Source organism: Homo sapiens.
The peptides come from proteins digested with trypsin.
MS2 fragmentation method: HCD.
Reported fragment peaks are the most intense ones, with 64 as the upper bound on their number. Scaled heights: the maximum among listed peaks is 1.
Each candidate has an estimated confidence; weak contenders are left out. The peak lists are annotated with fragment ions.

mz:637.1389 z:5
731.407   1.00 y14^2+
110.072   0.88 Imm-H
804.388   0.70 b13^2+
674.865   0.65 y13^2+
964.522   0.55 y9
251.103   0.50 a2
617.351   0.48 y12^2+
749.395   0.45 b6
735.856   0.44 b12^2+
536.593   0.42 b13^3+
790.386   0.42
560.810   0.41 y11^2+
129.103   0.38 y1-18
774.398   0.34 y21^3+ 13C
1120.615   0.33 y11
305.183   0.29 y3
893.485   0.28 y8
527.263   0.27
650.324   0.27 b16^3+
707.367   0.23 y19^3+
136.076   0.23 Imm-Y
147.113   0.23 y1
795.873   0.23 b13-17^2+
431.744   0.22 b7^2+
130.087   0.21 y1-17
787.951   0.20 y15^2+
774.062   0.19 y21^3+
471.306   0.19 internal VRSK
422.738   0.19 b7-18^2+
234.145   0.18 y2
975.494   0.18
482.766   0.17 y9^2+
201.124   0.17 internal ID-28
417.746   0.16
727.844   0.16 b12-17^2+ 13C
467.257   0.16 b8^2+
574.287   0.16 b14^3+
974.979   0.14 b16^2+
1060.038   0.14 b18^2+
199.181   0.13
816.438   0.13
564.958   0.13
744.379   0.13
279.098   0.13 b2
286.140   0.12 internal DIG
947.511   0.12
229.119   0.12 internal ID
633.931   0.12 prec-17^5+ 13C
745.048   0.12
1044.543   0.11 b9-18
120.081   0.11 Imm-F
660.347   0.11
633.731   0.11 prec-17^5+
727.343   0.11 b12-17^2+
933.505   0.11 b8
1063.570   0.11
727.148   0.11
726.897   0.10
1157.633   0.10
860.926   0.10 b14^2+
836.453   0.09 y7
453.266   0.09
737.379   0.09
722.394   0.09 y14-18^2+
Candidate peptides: {"DYVRSKIAEYMNHLIDIGVAGFRLDASK": "50%", "DYVRSKIAEYMNHLIDIGVAGFRIDASK": "50%"}